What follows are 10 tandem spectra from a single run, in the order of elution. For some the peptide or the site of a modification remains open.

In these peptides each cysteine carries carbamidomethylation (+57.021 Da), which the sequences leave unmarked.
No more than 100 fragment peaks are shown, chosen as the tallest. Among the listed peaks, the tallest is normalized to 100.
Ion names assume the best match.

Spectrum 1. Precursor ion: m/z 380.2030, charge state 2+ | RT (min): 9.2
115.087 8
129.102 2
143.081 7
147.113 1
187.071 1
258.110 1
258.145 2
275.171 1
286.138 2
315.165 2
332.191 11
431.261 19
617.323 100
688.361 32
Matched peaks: y1 +K 147.11; y2 +Q 275.17; y3 +G 332.19; y4 +V 431.26; y6 +GE 617.32; y7 +A 688.36; b2 +AA 143.08; y1-18 129.10; y2-17 258.15; y3-17 315.17; a2 115.09; internal-GE 187.07; internal-AGE 258.11; internal-GEV 286.14
Leading candidate: AAGEVGQK, 0.99
Share of listed intensity explained: 100%
Bonds covered: 6 of 7
Order not shown by the fragments: G3-E4

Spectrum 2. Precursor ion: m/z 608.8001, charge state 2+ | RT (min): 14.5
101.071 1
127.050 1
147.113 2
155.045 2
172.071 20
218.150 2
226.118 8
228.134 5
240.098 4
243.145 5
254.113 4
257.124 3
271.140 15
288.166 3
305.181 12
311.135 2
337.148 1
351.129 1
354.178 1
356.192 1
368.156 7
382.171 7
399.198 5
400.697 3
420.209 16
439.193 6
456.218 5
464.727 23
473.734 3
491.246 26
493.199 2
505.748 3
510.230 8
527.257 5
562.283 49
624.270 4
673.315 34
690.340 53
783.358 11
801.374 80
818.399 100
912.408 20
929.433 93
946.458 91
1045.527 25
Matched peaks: y1 +K 147.11; y2 +A 218.15; y3 +S 305.18; y4 +D 420.21; y5 +A 491.25; y6 +A 562.28; y7 +Q 690.34; y8 +Q 818.40; y9 +Q 946.46; y9^2 473.73; y10 +V 1045.53; b2 +GN 172.07; b3 +V 271.14; b4 +Q 399.20; b5 +Q 527.26; b9 912.41; y7-17 673.32; y8-17 801.37; y8-18^2 400.70; y9-17 929.43; y9-18^2 464.73; b2-17 155.05; b3-17 254.11; b4-17 382.17; b5-17 510.23; a3 243.15; internal-VQ 228.13; internal-QQ 257.12; internal-VQQ 356.19; internal-QQQA 456.22; Imm-Q 101.07
Leading candidate: GNVQQQAADSAK, 0.99
Share of listed intensity explained: 93%
Bonds covered: 10 of 11
Source protein: Nucleic acid binding protein (LOC102601596, M1CKN2)
Order not shown by the fragments: G1-N2

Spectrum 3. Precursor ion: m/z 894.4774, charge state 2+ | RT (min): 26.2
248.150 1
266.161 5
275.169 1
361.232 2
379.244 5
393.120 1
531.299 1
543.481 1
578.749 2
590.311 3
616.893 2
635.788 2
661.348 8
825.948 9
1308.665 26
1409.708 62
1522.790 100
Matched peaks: y2 +QK 275.17; y5 +SLD 590.31; y6 +A 661.35; y13 1308.67; y14 +T 1409.71; y15 +I 1522.79; y16^2 +K 825.95; b2 +HK 266.16; b3 +I 379.24; b2-18 248.15; b3-18 361.23
Leading candidate: HKITSTTSATVASLDQK, 0.90
Share of listed intensity explained: 96%
Bonds covered: 7 of 16
Order not shown by the fragments: S5-V11, S13-D15, Q16-K17

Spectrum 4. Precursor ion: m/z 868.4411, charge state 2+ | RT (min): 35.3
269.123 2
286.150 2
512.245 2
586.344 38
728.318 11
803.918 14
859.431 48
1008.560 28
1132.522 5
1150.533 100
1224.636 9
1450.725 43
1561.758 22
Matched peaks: y4 586.34; y8 1008.56; y10 +SE 1224.64; y12 +PE 1450.73; y13^2 +R 803.92; b2 +ER 286.15; b4 +PE 512.25; b6 +SE 728.32; b10 1150.53; b13 +WPK 1561.76; b2-17 269.12; b10-18 1132.52; parent-18^2 859.43
Leading candidate: ERPESEPPLDWPKR, 0.90
Share of listed intensity explained: 100%
Bonds covered: 6 of 13
Order not shown by the fragments: P3-E4, S5-E6, P7-D10, W11-K13

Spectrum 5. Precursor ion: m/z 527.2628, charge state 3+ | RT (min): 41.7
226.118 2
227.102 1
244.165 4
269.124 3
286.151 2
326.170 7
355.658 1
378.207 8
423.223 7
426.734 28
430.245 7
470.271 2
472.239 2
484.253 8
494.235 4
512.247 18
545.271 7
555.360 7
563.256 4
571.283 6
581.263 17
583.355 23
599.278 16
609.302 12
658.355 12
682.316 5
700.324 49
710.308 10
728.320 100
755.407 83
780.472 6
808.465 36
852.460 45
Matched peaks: y2 +PK 244.17; y3 +W 430.25; y4 +D 545.27; y5 +L 658.36; y6 +P 755.41; y6^2 378.21; y7 +P 852.46; y7^2 426.73; b2 +ER 286.15; b4 +PE 512.25; b5 +S 599.28; b6 +E 728.32; b2-17 269.12; b4-18 494.24; b5-18 581.26; b6-18 710.31; b6-18^2 355.66; a4 484.25; a5 571.28; a6 700.32; internal-PE 227.10; internal-PLD 326.17; internal-PPLD 423.22; internal-PPLDW 609.30
Leading candidate: ERPESEPPLDWPK, 0.99
Share of listed intensity explained: 84%
Bonds covered: 9 of 12
Order not shown by the fragments: E1-R2, P3-E4, P12-K13

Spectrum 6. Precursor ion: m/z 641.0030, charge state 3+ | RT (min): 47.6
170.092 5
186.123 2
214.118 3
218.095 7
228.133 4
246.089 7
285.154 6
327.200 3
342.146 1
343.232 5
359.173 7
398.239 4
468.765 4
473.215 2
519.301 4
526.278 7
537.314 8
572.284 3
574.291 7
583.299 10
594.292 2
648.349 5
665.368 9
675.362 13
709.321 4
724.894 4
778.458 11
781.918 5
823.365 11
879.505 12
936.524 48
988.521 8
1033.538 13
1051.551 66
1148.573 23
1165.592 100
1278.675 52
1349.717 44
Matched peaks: none
Leading candidate: none found

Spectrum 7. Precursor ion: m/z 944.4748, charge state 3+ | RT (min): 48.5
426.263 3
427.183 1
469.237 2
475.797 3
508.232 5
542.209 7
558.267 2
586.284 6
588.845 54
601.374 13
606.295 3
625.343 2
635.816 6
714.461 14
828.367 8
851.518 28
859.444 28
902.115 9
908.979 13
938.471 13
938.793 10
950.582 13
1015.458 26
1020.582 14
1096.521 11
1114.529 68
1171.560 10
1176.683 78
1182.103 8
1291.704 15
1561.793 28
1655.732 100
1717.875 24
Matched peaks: y5 601.37; y6 +L 714.46; y7 +H 851.52; y7^2 426.26; y8 +V 950.58; y8^2 475.80; y10 +PE 1176.68; y10^2 588.85; y11 +D 1291.70; y15 1717.88; y15^2 859.44; y16^2 +V 908.98; b4 469.24; b5 +H 606.30; b8 +FFD 1015.46; b8^2 508.23; b9 +V 1114.53; b14 1655.73; b14^2 828.37; b9-18 1096.52; parent-18^3 938.47; parent-17^3 938.79; internal-PAEE 427.18; internal-PAEED 542.21
Leading candidate: KPQDHFFDVPAEEDPEVHLGQLKR, 0.90
Share of listed intensity explained: 86%
Bonds covered: 10 of 23
Order not shown by the fragments: K1-D4, F6-D8, P10-E13, P15-E16, G20-R24

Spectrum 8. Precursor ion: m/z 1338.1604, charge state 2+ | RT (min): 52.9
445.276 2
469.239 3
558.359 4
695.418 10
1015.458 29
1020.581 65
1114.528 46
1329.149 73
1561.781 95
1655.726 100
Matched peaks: y4 445.28; y5 +L 558.36; y6 +H 695.42; y9 +PEV 1020.58; y14 1561.78; b4 469.24; b8 1015.46; b9 +V 1114.53; b14 1655.73; parent-18^2 1329.15
Leading candidate: KPQDHFFDVPAEEDPEVHLGQLK, 0.90
Share of listed intensity explained: 100%
Bonds covered: 7 of 22
Order not shown by the fragments: K1-D4, H5-D8, P10-D14, P15-V17, G20-K23

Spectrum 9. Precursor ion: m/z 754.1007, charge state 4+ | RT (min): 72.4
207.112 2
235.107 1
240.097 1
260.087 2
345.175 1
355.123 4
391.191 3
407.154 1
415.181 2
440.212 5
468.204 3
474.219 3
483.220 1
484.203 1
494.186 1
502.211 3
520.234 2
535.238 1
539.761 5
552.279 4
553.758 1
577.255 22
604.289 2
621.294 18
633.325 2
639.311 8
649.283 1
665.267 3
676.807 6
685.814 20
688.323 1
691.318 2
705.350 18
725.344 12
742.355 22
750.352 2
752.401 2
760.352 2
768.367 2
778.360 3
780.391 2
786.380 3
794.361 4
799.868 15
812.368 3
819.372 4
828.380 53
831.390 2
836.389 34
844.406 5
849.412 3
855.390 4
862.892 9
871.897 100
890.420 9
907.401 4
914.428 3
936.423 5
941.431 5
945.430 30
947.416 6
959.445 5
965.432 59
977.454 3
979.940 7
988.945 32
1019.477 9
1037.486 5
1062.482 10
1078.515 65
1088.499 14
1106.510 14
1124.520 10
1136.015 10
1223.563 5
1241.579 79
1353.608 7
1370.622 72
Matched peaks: y3 +SER 391.19; y4 +E 520.23; y5 +G 577.26; y6 +K 705.35; y7 +M 836.39; y8 +E 965.43; y8^2 483.22; y9 +L 1078.52; y9^2 539.76; y10 +Y 1241.58; y10^2 621.29; y11 +E 1370.62; y11^2 685.81; y12^2 +I 742.36; y13^2 +D 799.87; y14^2 +G 828.38; y15^2 +S 871.90; y16^2 +F 945.43; y17^2 +S 988.95; y18^2 +F 1062.48; y19^2 +F 1136.02; b7 890.42; b8 +F 1037.49; b9 +S 1124.52; y6-17 688.32; y8-18 947.42; y8-18^2 474.22; y10-18 1223.56; y11-18^2 676.81; y15-18^2 862.89; y16-18^2 936.42; y17-18^2 979.94; b2-18 240.10; b3-18 355.12; b4-18 468.20; b6-18 725.34; b8-18 1019.48; b9-18 1106.51; b9-18^2 553.76; internal-FS-28 207.11; internal-FS 235.11; internal-SGD 260.09; internal-FSGD 407.15; internal-GDIE 415.18; internal-EYLE 535.24; internal-KEFF 552.28
Leading candidate: EQDIKEFFSFSGDIEYLEMKGESER, 0.99
Share of listed intensity explained: 88%
Bonds covered: 17 of 24
Order not shown by the fragments: E1-E6, S23-R25

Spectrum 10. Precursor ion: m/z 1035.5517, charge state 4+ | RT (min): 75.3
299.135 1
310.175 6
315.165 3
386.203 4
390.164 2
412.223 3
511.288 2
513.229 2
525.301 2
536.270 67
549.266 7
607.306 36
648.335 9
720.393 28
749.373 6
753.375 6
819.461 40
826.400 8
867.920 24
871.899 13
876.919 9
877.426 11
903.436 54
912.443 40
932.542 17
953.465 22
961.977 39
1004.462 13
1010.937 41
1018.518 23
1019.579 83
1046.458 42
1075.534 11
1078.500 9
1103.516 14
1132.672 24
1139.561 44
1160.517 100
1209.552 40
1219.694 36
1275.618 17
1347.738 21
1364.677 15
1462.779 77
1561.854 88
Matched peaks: y2 +YK 310.18; y4 +PE 536.27; y5 +A 607.31; y6 +L 720.39; y7 +V 819.46; y8 +I 932.54; y9 +S 1019.58; y10 +I 1132.67; y11 +S 1219.69; y12 +Q 1347.74; y13 +D 1462.78; y14 +V 1561.85; b3 +SQV 315.17; b4 +A 386.20; b5 +Y 549.27; b6 +V 648.34; b7 +T 749.37; b10 +FKD 1139.56; b12 +PQ 1364.68; b15^2 +SAE 826.40; b16^2 +T 876.92; b17^2 +A 912.44; b18^2 +V 961.98; b19^2 +L 1018.52; b14-17^2 753.38; b16-18^2 867.92; b17-18^2 903.44; b18-17^2 953.47; internal-PEY 390.16; internal-PQSAE 513.23; b16^2+i 877.43
Leading candidate: SQVAYVTFKDPQSAETAVLLSGATIVDQSISIVLAPEYK, 0.99
Share of listed intensity explained: 73%
Bonds covered: 24 of 38
Order not shown by the fragments: S1-V3, F8-D10, P11-Q12, S13-E15, L20-I25, P36-E37, Y38-K39

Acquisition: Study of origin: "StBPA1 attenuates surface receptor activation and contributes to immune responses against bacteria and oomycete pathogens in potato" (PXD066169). The sample comes from Solanum tuberosum. GST-StBPA incubated with MBP-StBAK1 kinase domain (30°C, 40 min); FASP digestion with DTT/IAM and trypsin; nanoAcquity nanoLC on a C18 column with a 65 min gradient; Q Exactive, data-dependent top-10 MS/MS. Conditions of this sample: material: recombinant protein (GST-StBPA) in vitro kinase reaction; treatment: MBP-StBAK1 kinase domain. Proteins were digested with trypsin. Spectra from Q Exactive.